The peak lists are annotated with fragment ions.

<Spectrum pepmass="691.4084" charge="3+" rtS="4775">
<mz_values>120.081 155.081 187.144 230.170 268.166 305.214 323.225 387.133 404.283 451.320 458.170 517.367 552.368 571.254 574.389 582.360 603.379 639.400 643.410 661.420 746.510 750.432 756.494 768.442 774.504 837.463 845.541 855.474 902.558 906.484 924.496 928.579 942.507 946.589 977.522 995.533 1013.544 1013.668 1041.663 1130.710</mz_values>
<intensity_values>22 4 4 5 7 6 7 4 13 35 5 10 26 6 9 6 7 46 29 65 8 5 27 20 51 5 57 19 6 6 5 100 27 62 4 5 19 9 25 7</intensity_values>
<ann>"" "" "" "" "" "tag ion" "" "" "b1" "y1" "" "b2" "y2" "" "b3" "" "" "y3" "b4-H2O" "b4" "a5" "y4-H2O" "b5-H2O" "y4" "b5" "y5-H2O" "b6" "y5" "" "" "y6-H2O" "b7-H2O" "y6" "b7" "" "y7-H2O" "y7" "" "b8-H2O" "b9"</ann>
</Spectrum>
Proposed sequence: [TMTpro]-VIGSIATIASSESTK[TMTpro]
Confidence: confident, 99%
PTMs: a TMTpro tag on the N-terminus and a TMTpro tag on K15; Elemental formula: C78[13C]14H160N18[15N]4O30; Mass error: +0.6 ppm; Bond coverage: 14 of 14; Measured neutral mass: 2071.203 Da; Order not shown by the fragments: none

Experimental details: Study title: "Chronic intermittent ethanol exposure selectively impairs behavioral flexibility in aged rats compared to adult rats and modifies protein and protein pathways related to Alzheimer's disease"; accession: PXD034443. Derived from Rattus norvegicus. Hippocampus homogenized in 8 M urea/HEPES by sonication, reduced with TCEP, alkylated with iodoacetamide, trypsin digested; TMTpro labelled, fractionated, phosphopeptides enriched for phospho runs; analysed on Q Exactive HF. Sample details: material: hippocampus; time: aged (70 weeks old at start); tmt mix: ethanol gavage and water gavage rats; fraction: 14. Cleaved with trypsin. MS/MS acquired on Q Exactive HF.